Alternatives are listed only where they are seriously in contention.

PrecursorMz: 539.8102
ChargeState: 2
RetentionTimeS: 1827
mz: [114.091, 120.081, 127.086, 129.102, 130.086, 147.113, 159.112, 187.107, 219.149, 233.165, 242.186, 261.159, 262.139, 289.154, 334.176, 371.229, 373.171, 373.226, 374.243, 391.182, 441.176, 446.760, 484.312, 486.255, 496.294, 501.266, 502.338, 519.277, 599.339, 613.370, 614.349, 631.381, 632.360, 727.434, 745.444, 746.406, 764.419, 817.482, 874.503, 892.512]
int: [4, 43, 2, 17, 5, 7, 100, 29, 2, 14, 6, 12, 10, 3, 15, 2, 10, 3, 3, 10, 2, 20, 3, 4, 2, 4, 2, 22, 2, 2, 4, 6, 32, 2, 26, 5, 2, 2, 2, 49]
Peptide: SVFLIKEDK - 99%
Modifications: none | Elemental formula: C50H83N11O15 | Theoretical neutral mass: 1077.6070 Da | Intensity explained: 94% | Bonds covered: 8 of 8 | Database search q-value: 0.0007 | Observed mass: 1077.606 Da | Specificity: one end was not made by the enzyme
Assignments: 147.113 [y1], 262.139 [y2], 391.182 [y3], 519.277 [y4], 632.360 [y5], 745.444 [y6], 373.226 [y6^2+], 892.512 [y7], 446.760 [y7^2+], 496.294 [y8^2+], 187.107 [b2], 334.176 [b3], 817.482 [b7], 129.102 [y1-H2O], 130.086 [y1-NH3], 373.171 [y3-H2O], 501.266 [y4-H2O], 614.349 [y5-H2O], 727.434 [y6-H2O], 874.503 [y7-H2O], 159.112 [a2], 233.165 [internal-FL-CO], 242.186 [internal-IK], 261.159 [internal-FL], 371.229 [internal-IKE], 374.243 [internal-FLI], 484.312 [internal-LIKE], 486.255 [internal-IKED], 502.338 [internal-FLIK], 120.081 [imm(F)]

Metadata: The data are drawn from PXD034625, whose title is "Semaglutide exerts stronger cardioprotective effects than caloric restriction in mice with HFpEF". Species of origin: Mus musculus. Proteins from plasma digested with trypsin, peptides fractionated offline (Dionex Ultimate 3000), separated by Easy-nLC 1200 and measured on Orbitrap Exploris 480 or Q Exactive HF; DDA library runs, DIA for samples. Conditions of this sample: material: blood plasma. The enzyme used for digestion was trypsin. Fragmentation type: HCD.